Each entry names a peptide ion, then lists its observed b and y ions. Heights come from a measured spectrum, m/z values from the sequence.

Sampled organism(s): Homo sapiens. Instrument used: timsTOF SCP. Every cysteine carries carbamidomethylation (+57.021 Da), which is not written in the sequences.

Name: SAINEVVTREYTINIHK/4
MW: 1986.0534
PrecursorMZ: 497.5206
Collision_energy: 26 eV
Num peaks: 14
284.172 67 y2
312.695 73 y5^2+
363.219 53 y6^2+
511.299 47 y4
515.246 77 b5
550.291 24 b10^2+
624.383 79 y5
637.846 92 y10^2+
687.380 72 y11^2+
725.430 38 y6
736.915 51 y12^2+
801.436 69 y13^2+
858.457 100 y14^2+
1099.574 31 b10

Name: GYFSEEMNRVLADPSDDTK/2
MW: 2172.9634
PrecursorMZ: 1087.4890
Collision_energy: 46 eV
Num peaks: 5
248.160 67 y2
363.187 65 y3
662.299 43 y6
713.278 100 b6
777.326 59 y7

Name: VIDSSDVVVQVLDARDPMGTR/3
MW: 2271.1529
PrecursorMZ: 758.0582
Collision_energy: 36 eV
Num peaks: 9
328.187 34 b3
561.281 42 y5
615.817 46 y11^2+
679.846 56 y12^2+
815.415 100 b8
885.962 78 y16^2+
929.478 36 y17^2+
972.994 43 y18^2+
1030.507 39 y19^2+

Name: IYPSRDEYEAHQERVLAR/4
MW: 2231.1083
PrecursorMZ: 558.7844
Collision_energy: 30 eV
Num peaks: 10
277.155 100 b2
359.240 47 y3
436.259 83 y7^2+
504.789 77 y8^2+
540.307 69 y9^2+
604.828 46 y10^2+
743.452 49 y6
808.395 73 y13^2+
809.860 60 b13^2+
861.410 34 b7

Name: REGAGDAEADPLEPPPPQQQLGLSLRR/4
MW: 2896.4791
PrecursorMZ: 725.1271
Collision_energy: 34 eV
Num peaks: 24
329.151 73 b7^2+
343.172 44 b3
393.672 56 b8^2+
429.191 65 b9^2+
486.704 86 b10^2+
535.231 77 b11^2+
586.258 61 b6
648.381 43 y11^2+
657.295 86 b7
696.907 60 y12^2+
701.442 36 y6
745.434 43 y13^2+
753.347 37 b15^2+
786.338 32 b8
793.960 100 y14^2+
857.375 31 b9
858.481 47 y15^2+
914.429 6 b18^2+
915.023 43 y16^2+
963.550 41 y17^2+
972.402 54 b10
1021.063 65 y18^2+
1156.621 32 y21^2+
1311.581 46 b13

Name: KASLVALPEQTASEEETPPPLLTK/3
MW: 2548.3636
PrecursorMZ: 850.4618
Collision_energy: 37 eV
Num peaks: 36
248.160 41 y2
287.171 44 b3
334.721 71 y6^2+
361.245 25 y3
383.247 84 y7^2+
400.255 62 b4
433.771 71 y8^2+
474.329 68 y4
498.292 47 y9^2+
499.324 92 b5
519.303 54 b10^2+
562.814 29 y10^2+
569.827 56 b11^2+
570.361 45 b6
571.381 61 y5
605.346 46 b12^2+
627.335 70 y11^2+
648.862 57 b13^2+
668.434 42 y6
683.445 35 b7
756.893 34 y14^2+
765.487 75 y7
777.904 40 b15^2+
780.498 45 b8
842.425 57 b16^2+
866.535 100 y8
892.949 41 b17^2+
909.540 41 b9
933.970 38 y17^2+
990.512 51 y18^2+
995.577 41 y9
1124.620 41 y10
1138.647 34 b11
1209.684 36 b12
1253.662 5 y11
1411.731 11 y13

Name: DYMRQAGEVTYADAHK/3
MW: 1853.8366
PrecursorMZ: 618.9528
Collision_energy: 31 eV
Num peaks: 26
284.172 41 y2
347.652 57 b5^2+
352.672 91 y6^2+
355.209 71 y3
383.171 73 b6^2+
403.196 45 y7^2+
410.138 43 b3
452.730 66 y8^2+
470.236 43 y4
476.203 42 b8^2+
517.251 72 y9^2+
541.273 100 y5
566.239 44 b4
576.261 42 b10^2+
645.310 17 y12^2+
694.298 37 b5
704.336 89 y6
765.335 44 b6
786.343 13 b14^2+
788.880 54 y14^2+
805.384 51 y7
822.356 24 b7
870.412 42 y15^2+
904.452 26 y8
951.399 56 b8
1050.467 38 b9

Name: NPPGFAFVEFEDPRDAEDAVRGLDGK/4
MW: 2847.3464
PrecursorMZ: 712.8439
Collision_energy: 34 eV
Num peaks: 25
309.156 34 b3
319.161 33 y3
366.177 22 b4
408.240 100 y8^2+
465.754 38 y9^2+
489.267 30 y5
513.246 30 b5
565.794 34 y11^2+
584.283 49 b6
731.351 26 b7
749.884 85 y14^2+
807.398 19 y15^2+
815.473 21 y8
830.420 6 b8
871.919 22 y16^2+
895.413 10 b16^2+
945.453 32 y17^2+
1009.974 65 y18^2+
1017.447 32 b18^2+
1059.509 24 y19^2+
1059.543 26 y10
1168.561 28 y21^2+
1180.551 9 b21^2+
1245.607 7 y12
1270.606 28 y23^2+

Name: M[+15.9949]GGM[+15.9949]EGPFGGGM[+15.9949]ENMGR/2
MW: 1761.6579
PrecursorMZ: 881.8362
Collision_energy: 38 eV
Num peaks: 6
538.164 100 b5
595.185 41 b6
839.306 47 b8
867.345 50 y8
896.328 61 b9
1225.509 26 y12

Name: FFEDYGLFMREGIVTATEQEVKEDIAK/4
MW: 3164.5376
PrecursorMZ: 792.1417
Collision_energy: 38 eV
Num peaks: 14
295.144 45 b2
424.187 50 b3
530.288 100 y9^2+
539.214 40 b4
594.809 79 y10^2+
645.333 56 y11^2+
680.851 78 y12^2+
703.398 61 y6
731.375 78 y13^2+
780.909 16 y14^2+
802.467 46 y7
872.383 60 b7
931.509 43 y8
1289.658 28 y11

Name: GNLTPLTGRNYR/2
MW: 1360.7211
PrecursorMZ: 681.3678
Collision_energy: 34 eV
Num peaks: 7
285.156 100 b3
386.203 52 b4
596.340 63 b6
665.348 48 y5
697.388 41 b7
910.510 30 b9
976.532 68 y8